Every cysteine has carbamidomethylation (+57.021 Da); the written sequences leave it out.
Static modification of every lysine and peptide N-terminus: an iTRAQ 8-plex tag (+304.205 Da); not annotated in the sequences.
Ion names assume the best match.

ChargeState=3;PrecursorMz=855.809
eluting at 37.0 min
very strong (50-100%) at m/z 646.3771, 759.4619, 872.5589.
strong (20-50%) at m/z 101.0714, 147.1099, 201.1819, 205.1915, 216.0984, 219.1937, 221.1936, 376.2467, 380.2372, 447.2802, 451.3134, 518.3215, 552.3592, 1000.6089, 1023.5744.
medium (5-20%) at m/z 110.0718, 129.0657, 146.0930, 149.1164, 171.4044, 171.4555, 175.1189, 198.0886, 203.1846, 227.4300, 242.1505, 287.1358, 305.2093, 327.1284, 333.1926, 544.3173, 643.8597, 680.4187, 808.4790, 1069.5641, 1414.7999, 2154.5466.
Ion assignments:
| m/z | ion |
|---|---|
| 101.0714 | immonium Q |
| 129.0657 | int. GA |
| 216.0984 | int. QS |
| 242.1505 | int. QL |
| 287.1358 | int. SQA |
| 305.2093 | whole tag |
| 376.2467 | b1 |
| 447.2802 | b2 |
| 451.3134 | y1 |
| 518.3215 | b3 |
| 552.3592 | y2 |
| 646.3771 | b4 |
| 680.4187 | y3 |
| 759.4619 | b5 |
| 808.4790 | y4 |
| 872.5589 | b6 |
| 1000.6089 | b7 |
| 1023.5744 | y7 |
| 1414.7999 | b11 |
Sequence: AAAQLLQSQAQQSGAQQTK (0.99)
Modified residues: only the fixed ones
Molecular formula: C94[13C]14H185N33[15N]2O36
Monoisotopic mass: 2564.4132 Da
Explained intensity: 64%
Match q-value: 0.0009
Protein match: Septin 11 (SEPTIN11, A0A8C2QRR2)
Position in protein: 479-497
Species: Capra hircus
Order taken from the database: S8-Q11, S13-A15

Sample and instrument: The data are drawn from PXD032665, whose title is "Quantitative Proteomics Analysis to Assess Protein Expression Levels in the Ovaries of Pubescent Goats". Sample species: Capra hircus. Sample details: strain: Anhui white goat; material: ovary; itraq mix: prepubertal and pubertal ovaries. The digest was prepared with trypsin. Measurements were performed with Q Exactive HF as the instrument.